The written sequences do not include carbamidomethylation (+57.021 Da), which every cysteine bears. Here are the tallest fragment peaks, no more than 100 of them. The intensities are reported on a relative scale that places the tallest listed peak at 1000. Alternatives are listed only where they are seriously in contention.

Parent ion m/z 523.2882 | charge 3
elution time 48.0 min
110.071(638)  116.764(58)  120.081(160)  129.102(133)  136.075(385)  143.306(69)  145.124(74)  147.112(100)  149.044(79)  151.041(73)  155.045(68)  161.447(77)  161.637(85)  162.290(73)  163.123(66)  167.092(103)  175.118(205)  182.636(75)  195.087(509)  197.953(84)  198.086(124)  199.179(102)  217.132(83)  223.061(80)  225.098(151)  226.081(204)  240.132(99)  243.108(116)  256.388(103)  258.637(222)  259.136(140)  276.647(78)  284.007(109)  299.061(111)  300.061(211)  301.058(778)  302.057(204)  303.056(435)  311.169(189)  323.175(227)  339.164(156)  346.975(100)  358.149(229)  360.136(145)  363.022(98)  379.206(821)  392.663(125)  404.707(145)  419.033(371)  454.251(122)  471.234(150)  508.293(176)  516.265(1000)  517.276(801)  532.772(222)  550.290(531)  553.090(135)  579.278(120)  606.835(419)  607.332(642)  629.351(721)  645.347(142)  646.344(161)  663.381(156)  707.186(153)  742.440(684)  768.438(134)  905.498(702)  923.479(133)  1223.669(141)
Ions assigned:
- y_1, 175.118
- y_3, 379.206
- y_4, 516.265
- y_4 2+, 258.637
- y_5, 629.351
- y_6, 742.440
- y_7, 905.498
- y_9 2+, 550.290
- y_10 2+, 606.835
- y_11 2+, 663.381
- b_2, 243.108
- b_2-H2O, 225.098
- b_2-NH3, 226.081
- b_3-NH3, 339.164
- b_5-H2O, 508.293
- b_6-H2O, 645.347
- b_6-H2O 2+, 323.175
- b_7-H2O 2+, 404.707
- parent-H2O 3+, 517.276
- internal GH-CO, 167.092
- internal GH, 195.087
- internal GHY, 358.149
- internal LGHY, 471.234
- Imm-H, 110.071
- Imm-F, 120.081
- Imm-Y, 136.075
Best candidate: QNLLGHYLIHGFR [0.99]
Modifications: none | Mass error: +0.5 ppm | Intensity explained: 59% | Protein: tRNA (34-2'-O)-methyltransferase regulator WDR6 (WDR6, Q9NNW5) | Location: 57-69 | Protein's organism: Homo sapiens | Measured neutral mass: 1566.843 Da

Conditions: Sample from Homo sapiens. Dissociation method: HCD.